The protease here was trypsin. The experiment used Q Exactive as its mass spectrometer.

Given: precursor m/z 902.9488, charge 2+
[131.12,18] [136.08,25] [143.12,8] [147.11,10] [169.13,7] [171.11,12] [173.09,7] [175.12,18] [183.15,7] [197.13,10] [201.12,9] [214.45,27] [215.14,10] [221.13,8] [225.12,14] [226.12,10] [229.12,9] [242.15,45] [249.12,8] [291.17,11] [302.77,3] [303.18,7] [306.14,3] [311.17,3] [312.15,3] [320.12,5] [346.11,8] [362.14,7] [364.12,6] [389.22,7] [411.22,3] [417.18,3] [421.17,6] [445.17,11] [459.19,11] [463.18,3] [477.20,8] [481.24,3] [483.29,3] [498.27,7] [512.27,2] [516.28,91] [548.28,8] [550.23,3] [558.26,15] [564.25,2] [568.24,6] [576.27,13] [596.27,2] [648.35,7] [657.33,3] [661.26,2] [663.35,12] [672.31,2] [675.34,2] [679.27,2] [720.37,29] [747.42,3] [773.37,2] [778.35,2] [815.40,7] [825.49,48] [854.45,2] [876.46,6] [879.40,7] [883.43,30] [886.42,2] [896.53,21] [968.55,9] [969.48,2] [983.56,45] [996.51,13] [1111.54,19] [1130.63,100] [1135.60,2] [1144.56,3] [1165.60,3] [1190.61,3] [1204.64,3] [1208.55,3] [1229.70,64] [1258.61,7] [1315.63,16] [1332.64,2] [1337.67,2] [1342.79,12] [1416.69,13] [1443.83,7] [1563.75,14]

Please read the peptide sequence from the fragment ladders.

The 2+ precursor ion, m/z 902.9488, has neutral mass 1803.883 Da.

The y ions, taken from the C-terminus, build up from water plus a proton (19.018):
y1 147.11: +128.09 = K
y3 291.17: +144.06 = a gap (could be G + S, in either order)
y5 516.28: +225.11 = a gap (could be P + Q, in either order)
y6 663.35: +147.07 = F
y7 720.37: +57.02 = G
y8 883.43: +163.06 = Y
y9 996.51: +113.08 = L/I
y10 1111.54: +115.03 = D
y11 1258.61: +147.07 = F
y12 1315.63: +57.02 = G
y13 1416.69: +101.06 = T
y14 1563.75: +147.06 = F
From the last y ion to the whole peptide (MH+): 241.14 = a gap (could be L/I + Q, in either order)

b series, read from the N-terminus, beginning at a proton (1.007):
b2 242.15: +241.14 = a gap (could be L/I + Q, in either order)
b3 389.22: +147.07 = F

So far the sequence reads <gap 241.14>FTGFDLYGF<gap 225.11><gap 144.06>K, with masses in place of the unread parts. L = Leu or Ile.

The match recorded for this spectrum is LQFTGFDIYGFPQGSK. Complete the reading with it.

LQ accounts for the 241.14 gap (calc. 241.143).
PQ accounts for the 225.11 gap (calc. 225.111).
GS accounts for the 144.06 gap (calc. 144.053).
Whole peptide: calculated 1803.883 Da, measured 1803.883.

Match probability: 0.99
Peak assignments:
ion	m/z
imm. Y	136.08
y1	147.11
b2-NH3	225.12
b2	242.15
y3	291.17
internal FTG	306.14
internal GFD	320.12
b3	389.22
internal TGFD	421.17
y5-H2O	498.27
y5	516.28
y6	663.35
y7	720.37
y14-H2O^2	773.37
y8	883.43
y9	996.51
y10	1111.54
y11	1258.61
y12	1315.63
y13	1416.69
y14	1563.75